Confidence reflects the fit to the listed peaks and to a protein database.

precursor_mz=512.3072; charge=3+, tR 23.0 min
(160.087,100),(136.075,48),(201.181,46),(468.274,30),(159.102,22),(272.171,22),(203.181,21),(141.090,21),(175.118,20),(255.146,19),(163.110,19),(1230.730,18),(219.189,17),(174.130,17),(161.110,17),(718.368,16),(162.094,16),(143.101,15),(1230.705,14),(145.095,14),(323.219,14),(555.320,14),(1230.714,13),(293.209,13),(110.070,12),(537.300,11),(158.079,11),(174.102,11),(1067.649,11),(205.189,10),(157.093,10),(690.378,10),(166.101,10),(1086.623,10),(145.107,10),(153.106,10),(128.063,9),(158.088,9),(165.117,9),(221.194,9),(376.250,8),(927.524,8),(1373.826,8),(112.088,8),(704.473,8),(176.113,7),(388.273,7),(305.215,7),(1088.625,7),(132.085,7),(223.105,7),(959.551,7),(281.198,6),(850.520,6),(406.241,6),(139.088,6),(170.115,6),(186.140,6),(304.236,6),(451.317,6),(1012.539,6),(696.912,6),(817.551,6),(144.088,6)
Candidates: {"[iTRAQ8plex]-YSYLK[iTRAQ8plex]PR": "99%"}
Theoretical neutral mass: 1533.9129 Da
Explained intensity: 22%
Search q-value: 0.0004
Source protein: ATP synthase F(0) complex subunit e, mitochondrial (Atp5me, Q06185)
Precursor neutral mass: 1533.900 Da
Order taken from the database: S2-Y3
Peak assignments: [(136.075, "imm. Y"), (175.118, "y_1"), (255.146, "y_2-NH3"), (272.171, "y_2"), (468.274, "b_1"), (537.300, "b_2-H2O"), (690.378, "a_3"), (704.473, "y_3"), (718.368, "b_3"), (817.551, "y_4"), (1067.649, "y_6")]

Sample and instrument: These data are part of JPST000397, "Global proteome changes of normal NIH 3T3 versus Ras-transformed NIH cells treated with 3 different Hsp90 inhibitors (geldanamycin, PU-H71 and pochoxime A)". Sample: Mus musculus. Protease used: trypsin. MS/MS acquired on TripleTOF 5600.